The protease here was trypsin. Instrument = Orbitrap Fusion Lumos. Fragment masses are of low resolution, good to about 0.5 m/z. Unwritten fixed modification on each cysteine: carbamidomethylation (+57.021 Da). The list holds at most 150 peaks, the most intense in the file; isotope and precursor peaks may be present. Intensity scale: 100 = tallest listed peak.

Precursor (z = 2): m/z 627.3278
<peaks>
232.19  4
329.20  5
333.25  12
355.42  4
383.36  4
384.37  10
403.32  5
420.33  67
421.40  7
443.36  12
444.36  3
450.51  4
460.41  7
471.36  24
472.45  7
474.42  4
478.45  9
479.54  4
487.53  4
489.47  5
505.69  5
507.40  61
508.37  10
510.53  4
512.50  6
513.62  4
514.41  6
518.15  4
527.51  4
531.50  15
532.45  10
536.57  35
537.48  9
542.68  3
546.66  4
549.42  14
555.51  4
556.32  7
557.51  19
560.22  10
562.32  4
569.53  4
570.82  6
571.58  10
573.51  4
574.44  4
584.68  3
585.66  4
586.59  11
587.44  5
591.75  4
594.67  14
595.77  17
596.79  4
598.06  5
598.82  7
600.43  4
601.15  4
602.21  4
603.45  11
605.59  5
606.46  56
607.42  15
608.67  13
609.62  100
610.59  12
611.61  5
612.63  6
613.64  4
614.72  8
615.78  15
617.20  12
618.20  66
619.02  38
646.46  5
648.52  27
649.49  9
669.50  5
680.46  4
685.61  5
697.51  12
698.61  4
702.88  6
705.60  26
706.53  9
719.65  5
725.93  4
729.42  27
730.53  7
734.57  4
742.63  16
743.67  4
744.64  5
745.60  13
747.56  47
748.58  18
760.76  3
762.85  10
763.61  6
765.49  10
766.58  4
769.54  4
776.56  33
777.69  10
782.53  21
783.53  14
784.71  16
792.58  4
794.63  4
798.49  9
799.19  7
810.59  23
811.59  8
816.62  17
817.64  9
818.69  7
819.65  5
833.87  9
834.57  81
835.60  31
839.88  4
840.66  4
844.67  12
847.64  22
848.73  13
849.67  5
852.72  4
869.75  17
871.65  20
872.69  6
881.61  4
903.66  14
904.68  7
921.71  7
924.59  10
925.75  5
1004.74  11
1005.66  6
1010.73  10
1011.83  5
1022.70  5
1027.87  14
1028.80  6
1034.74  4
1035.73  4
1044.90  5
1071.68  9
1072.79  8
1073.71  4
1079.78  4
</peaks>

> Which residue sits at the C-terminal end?
R = arginine.

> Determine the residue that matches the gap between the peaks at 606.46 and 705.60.
A gap of 99.14 fits valine (V), residue mass 99.07.

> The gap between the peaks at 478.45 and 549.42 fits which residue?
The gap comes to 70.97. The residue that fits is alanine (A), residue mass 71.04.

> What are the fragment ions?
232.19 = y2, 333.25 = y3, 403.32 = y4-NH3, 420.33 = y4, 421.40 = y4 M+1, 460.41 = b5-H2O, 478.45 = b5, 479.54 = b5 M+1, 507.40 = y5, 508.37 = y5 M+1, 549.42 = b6, 606.46 = y6, 607.42 = y6 M+1, 618.20 = p-H2O 2+, 648.52 = b7, 649.49 = b7 M+1, 705.60 = y7, 706.53 = y7 M+1, 747.56 = b8, 748.58 = b8 M+1, 776.56 = y8, 777.69 = y8 M+1, 816.62 = b9-H2O, 817.64 = b9-H2O M+1, 834.57 = b9, 835.60 = b9 M+1, 847.64 = y9, 848.73 = y9 M+1, 903.66 = b10-H2O, 904.68 = b10-H2O M+1, 1010.73 = y10, 1011.83 = y10 M+1, 1022.70 = b11

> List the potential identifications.
GSVYAAVVSSTGR
Confidence in the match: confident
Alternatives: none close

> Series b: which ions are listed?
b5, b6, b7, b8, b9 and b11.

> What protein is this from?
Germin-like protein (SELMODRAFT_104757, D8RXU5), residues 125 to 137 (shared; other genes: 1).

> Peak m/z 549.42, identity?
mz=549.42; ion=b6; description=the first 6 residues (GSVYAA), charge 1+

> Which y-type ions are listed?
y2, y3, y4, y5, y6, y7, y8, y9 and y10.